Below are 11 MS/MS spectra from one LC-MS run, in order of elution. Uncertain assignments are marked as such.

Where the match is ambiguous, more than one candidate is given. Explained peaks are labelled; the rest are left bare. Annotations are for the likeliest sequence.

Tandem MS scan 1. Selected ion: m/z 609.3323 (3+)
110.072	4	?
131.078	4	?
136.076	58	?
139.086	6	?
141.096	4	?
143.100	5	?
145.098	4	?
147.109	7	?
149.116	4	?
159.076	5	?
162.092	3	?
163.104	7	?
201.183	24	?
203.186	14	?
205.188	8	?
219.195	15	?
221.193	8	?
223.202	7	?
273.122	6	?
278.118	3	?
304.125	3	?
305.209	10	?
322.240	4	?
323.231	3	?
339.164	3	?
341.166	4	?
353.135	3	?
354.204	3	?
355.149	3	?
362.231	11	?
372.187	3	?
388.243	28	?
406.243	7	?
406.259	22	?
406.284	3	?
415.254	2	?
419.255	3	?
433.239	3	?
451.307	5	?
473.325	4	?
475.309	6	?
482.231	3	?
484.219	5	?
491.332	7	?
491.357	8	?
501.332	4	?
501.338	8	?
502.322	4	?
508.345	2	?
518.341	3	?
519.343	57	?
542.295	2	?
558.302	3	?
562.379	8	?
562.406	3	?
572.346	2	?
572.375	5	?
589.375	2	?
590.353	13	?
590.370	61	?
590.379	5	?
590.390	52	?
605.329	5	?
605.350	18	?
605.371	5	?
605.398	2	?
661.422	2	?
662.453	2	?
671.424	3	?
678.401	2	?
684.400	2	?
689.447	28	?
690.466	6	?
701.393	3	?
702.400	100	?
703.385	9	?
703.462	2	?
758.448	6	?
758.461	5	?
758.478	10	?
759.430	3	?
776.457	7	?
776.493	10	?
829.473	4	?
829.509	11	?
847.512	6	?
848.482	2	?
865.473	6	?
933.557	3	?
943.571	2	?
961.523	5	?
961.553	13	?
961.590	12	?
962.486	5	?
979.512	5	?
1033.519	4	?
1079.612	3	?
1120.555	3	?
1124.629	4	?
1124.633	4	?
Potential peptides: no reliable match

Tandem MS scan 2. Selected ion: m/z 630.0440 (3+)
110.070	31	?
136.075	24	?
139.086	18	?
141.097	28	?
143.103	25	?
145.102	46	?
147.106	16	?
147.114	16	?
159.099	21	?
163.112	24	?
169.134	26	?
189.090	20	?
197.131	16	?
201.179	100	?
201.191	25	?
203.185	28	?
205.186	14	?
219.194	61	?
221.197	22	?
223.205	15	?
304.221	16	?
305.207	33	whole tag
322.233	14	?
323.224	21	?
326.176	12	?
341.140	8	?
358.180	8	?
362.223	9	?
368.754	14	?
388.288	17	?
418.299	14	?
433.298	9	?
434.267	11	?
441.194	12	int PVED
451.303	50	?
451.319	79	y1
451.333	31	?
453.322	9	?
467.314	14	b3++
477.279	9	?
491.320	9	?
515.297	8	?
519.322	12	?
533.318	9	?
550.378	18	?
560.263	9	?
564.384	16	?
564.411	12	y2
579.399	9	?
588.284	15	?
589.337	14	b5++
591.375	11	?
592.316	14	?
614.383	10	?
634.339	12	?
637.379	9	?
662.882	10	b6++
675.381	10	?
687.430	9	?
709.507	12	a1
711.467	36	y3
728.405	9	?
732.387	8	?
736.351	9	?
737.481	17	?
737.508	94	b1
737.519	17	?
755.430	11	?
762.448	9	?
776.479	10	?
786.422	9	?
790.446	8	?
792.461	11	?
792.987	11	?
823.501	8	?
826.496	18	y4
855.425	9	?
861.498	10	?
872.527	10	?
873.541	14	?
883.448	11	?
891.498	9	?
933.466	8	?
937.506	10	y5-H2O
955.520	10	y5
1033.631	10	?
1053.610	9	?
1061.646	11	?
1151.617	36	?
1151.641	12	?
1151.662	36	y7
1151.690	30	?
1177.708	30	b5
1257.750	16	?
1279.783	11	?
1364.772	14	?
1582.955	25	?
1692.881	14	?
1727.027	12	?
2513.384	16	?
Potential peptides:
#1 (itraq8)-K(itraq8)PVEDFLK(itraq8) | 0.99

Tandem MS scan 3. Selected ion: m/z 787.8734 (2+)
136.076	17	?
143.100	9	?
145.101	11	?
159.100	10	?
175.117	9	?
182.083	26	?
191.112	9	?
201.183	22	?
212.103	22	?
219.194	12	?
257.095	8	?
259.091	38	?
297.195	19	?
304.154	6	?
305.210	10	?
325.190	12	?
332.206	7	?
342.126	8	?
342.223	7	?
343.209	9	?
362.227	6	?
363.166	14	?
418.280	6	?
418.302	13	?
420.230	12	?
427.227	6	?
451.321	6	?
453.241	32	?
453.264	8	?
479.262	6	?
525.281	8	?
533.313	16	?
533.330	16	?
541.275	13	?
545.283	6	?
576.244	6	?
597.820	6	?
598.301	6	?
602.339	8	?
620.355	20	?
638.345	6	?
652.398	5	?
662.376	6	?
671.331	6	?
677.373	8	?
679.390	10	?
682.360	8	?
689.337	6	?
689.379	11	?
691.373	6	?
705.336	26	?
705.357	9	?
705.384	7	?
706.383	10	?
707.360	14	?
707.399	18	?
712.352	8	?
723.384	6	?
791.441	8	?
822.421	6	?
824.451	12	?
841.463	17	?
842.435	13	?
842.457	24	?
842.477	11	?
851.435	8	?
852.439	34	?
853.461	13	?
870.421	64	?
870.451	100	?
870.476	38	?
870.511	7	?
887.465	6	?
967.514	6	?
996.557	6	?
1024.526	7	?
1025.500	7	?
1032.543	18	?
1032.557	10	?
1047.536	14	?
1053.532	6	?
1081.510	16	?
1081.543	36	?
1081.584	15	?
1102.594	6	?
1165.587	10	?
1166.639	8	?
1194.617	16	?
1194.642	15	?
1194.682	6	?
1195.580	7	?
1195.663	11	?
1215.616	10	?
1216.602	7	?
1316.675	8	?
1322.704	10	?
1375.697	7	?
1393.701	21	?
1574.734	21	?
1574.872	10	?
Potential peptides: unidentified

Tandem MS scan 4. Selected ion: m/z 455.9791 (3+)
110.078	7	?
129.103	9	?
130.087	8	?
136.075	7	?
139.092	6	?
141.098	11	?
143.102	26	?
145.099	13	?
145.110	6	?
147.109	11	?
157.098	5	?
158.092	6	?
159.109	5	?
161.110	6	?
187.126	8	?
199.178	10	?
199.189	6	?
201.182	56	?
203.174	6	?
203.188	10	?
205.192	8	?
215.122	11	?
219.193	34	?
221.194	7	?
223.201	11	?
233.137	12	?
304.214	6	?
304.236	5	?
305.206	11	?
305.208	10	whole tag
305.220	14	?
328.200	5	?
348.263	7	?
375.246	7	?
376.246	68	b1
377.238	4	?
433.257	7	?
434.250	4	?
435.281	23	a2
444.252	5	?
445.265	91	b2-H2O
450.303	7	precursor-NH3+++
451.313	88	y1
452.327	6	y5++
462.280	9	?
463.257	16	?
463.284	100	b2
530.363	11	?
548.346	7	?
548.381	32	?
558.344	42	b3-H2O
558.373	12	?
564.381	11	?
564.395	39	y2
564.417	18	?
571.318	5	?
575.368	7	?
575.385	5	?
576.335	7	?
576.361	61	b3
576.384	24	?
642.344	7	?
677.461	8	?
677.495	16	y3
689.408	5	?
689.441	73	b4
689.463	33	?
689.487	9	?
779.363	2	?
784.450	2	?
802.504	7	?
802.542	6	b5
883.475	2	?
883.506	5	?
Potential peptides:
#1 (itraq8)-ASLLLLK(itraq8) | 0.60
#2 (itraq8)-ASILLLK(itraq8) | 0.25
The I/L forms fit the peaks equally well.

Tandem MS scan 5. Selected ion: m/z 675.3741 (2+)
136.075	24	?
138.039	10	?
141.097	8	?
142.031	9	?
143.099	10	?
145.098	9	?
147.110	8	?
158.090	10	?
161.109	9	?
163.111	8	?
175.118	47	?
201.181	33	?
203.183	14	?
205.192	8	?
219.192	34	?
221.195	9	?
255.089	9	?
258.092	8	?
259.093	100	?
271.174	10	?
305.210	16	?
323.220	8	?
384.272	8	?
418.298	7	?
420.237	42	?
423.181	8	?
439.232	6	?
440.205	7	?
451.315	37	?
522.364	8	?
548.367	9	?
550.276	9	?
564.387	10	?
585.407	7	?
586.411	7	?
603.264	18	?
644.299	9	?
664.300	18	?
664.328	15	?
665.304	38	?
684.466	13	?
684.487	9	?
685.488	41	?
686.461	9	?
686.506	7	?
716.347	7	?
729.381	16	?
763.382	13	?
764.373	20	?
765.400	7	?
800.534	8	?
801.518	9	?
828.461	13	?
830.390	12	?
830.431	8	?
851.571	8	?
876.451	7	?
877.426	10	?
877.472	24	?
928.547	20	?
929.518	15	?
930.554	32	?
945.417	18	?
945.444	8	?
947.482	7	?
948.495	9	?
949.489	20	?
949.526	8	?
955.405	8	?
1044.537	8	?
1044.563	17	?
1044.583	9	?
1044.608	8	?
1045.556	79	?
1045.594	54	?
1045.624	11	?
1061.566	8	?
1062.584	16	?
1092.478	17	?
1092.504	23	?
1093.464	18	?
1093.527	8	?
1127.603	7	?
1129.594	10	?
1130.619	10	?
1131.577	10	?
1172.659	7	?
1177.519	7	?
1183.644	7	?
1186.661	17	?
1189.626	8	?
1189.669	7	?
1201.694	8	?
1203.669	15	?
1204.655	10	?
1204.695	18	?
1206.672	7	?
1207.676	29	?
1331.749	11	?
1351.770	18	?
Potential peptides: no confident match

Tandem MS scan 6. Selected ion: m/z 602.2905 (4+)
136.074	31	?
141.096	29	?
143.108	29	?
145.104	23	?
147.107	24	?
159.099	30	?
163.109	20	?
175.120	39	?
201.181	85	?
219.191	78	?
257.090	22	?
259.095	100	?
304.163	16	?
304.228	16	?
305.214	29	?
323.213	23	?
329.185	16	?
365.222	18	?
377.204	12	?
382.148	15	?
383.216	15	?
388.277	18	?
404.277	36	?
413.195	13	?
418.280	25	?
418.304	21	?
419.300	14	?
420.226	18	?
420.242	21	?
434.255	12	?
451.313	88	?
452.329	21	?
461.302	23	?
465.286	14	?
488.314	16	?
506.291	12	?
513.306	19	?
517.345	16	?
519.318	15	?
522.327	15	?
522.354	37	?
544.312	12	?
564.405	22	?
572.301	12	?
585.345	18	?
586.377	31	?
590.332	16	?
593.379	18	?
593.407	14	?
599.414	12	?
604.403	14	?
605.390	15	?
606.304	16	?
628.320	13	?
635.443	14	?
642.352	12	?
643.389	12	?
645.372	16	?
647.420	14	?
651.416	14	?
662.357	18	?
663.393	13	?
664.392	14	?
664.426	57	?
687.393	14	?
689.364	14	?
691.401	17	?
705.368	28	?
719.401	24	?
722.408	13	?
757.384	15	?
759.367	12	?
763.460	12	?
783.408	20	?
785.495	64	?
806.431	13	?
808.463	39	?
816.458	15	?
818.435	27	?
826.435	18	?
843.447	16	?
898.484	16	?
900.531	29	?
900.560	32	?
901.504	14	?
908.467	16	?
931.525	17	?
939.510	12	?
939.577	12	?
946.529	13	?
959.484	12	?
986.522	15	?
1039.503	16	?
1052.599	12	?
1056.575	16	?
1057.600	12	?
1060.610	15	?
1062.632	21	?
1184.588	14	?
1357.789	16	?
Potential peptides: none found

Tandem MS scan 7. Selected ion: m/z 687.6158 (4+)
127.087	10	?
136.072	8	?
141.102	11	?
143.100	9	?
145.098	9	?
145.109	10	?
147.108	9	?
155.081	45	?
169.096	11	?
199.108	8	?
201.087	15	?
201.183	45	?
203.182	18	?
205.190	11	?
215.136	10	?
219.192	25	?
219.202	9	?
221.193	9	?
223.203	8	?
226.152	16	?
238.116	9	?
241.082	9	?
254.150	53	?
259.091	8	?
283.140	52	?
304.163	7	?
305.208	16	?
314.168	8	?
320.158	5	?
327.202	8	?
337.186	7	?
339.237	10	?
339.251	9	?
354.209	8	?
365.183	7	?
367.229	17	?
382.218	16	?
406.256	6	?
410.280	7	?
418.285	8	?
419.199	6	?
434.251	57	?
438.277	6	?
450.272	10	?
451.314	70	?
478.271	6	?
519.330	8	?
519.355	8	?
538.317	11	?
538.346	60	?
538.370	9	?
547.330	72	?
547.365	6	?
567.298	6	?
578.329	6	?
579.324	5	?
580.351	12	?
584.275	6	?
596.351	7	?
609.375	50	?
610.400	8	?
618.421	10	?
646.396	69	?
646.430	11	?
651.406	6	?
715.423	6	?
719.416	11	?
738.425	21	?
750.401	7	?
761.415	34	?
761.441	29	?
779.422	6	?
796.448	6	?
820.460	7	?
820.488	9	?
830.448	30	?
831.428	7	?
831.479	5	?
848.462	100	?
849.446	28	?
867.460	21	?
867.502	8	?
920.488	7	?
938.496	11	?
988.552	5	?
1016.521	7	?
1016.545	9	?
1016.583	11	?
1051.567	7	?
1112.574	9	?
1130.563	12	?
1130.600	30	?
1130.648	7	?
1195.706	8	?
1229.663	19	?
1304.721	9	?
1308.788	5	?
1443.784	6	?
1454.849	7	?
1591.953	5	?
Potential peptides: none found

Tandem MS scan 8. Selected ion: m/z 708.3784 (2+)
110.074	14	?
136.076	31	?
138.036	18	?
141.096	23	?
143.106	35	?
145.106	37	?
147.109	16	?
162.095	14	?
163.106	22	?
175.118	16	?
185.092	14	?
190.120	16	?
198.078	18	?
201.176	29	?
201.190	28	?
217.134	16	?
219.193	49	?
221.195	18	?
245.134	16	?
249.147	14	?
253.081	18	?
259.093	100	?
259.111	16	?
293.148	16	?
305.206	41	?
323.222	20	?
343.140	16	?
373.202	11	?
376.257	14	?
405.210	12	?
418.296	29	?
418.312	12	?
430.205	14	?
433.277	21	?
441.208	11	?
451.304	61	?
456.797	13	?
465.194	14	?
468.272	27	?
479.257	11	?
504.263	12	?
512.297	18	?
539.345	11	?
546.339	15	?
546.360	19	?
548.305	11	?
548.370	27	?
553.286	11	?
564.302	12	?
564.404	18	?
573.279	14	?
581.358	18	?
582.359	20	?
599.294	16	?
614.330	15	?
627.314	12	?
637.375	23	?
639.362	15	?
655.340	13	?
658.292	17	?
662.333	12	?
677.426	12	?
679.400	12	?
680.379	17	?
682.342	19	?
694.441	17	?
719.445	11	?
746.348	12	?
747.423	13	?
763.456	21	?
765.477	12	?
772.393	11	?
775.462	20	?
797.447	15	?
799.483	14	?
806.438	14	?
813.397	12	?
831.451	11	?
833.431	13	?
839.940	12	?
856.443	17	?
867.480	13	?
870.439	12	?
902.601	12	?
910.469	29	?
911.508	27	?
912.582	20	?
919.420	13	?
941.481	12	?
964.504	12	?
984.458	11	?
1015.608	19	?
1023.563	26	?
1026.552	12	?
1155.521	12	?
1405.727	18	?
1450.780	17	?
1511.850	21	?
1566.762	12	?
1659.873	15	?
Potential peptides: not identified

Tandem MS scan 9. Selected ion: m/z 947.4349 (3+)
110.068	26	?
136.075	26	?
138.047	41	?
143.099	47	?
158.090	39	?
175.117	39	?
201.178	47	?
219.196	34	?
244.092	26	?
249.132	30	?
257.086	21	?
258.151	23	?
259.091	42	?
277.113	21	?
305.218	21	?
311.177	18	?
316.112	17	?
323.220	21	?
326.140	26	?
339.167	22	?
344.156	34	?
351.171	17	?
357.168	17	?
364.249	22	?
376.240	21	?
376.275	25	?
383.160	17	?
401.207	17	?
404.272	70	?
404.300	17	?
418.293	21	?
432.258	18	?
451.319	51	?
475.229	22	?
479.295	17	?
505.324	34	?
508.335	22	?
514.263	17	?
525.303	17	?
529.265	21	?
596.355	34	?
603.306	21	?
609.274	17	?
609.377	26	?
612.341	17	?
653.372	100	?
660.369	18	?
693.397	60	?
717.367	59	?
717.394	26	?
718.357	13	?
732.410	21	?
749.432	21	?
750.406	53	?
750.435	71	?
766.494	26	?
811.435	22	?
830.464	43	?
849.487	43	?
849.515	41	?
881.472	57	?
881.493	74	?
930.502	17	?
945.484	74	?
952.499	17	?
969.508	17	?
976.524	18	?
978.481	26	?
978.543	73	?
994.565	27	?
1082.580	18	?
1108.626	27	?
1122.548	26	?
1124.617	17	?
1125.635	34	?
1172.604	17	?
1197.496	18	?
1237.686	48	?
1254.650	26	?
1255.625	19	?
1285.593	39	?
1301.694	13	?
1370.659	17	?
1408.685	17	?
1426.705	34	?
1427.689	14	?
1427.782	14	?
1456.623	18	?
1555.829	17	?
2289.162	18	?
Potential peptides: unidentified

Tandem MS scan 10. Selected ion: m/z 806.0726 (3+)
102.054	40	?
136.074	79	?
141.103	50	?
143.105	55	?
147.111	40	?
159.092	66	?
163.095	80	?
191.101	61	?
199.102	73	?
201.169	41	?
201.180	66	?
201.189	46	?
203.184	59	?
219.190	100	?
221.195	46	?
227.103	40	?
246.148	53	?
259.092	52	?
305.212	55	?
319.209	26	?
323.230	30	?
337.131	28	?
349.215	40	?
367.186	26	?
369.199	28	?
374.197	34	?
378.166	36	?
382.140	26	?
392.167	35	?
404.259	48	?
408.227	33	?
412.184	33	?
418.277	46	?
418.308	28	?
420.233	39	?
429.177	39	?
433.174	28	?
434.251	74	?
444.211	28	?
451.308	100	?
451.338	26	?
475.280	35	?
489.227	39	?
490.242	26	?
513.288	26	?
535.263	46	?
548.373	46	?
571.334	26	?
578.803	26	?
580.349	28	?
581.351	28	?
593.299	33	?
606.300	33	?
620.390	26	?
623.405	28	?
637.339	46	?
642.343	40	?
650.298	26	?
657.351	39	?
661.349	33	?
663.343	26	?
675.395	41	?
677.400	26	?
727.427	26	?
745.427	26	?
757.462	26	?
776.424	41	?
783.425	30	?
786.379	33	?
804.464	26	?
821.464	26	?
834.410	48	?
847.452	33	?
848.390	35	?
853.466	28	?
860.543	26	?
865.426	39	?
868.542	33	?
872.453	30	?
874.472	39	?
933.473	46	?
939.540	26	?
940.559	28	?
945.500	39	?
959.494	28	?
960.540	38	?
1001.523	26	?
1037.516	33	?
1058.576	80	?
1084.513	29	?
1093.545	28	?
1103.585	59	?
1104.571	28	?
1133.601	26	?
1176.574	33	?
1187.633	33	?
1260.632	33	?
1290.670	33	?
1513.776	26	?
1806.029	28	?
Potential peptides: unassigned

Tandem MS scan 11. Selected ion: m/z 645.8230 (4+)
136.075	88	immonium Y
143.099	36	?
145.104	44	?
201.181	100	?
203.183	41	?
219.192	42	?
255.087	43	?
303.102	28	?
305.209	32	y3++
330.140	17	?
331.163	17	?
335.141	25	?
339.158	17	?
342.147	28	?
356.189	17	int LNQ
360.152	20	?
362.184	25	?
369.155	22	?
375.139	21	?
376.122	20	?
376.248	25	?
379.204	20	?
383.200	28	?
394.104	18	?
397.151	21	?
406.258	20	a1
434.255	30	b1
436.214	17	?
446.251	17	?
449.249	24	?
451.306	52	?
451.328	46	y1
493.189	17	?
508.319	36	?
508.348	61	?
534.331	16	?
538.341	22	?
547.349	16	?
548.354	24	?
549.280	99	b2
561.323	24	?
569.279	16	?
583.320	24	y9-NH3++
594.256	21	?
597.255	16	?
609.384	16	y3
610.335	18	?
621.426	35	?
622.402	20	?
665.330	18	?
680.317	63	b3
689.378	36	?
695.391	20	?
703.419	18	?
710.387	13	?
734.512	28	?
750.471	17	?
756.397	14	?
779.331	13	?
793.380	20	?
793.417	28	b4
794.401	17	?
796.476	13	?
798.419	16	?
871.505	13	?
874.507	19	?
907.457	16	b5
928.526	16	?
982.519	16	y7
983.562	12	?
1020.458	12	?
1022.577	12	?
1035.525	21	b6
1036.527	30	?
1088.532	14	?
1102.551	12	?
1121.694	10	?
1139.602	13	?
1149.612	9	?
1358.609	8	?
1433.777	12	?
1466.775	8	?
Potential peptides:
#1 (itraq8)-EDMLNQLYSSISAQSSAK(itraq8) | 0.99

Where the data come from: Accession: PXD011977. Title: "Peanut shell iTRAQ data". Sample origin: Arachis hypogaea. Sample details: run type: fraction series; material: shell; extract: high-pH reversed-phase peptide fraction; itraq channels: mixed treatment conditions. Cleavage enzyme: trypsin. The mass spectrometer was TripleTOF 5600.